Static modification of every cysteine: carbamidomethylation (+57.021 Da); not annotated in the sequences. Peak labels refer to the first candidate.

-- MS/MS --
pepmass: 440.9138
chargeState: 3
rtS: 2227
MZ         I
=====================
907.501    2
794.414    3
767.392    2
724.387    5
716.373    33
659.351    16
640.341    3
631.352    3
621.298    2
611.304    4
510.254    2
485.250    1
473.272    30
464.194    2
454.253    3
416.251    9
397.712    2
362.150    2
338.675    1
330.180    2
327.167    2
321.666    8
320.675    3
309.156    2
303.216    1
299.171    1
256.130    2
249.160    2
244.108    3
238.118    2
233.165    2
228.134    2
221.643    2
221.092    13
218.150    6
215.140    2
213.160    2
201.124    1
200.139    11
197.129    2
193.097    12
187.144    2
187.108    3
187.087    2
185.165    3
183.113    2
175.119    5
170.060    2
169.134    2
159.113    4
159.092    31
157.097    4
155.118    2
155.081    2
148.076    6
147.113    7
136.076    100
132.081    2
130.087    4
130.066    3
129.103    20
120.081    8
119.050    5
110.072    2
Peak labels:
136.08 → Imm-Y
175.12 → y1
200.14 → a2
228.13 → b2
303.22 → y2
397.71 → y6^2
454.25 → y7^2
631.35 → y5
794.41 → y6
907.50 → y7
Proposed peptides:
1. NISVLYAQEKR | confident, 99%
Calculated monoisotopic mass: 1319.7197 Da
Precursor mass error: -0.1 ppm
Matched intensity: 31%
Cleavages seen: 6 of 10
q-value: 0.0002
Neutral mass: 1319.720 Da
Looks chimeric with: YGWGPTAK, charge 2, m/z 440.22; its peaks: y1 147.11, y2 218.15, b2 221.09, y4 416.25, b4 464.19, y5 473.27, y6 659.35, y7 716.37

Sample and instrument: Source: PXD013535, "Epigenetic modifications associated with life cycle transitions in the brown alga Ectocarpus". Sample from Ectocarpus siliculosus. Sample details: strain: Ec32; material: histones from isolated nuclei; extract: acid-extracted histones, SDS-PAGE gel band, protease digest. Cleaved with trypsin. MS instrument: Q Exactive HF-X | fragmentation: HCD.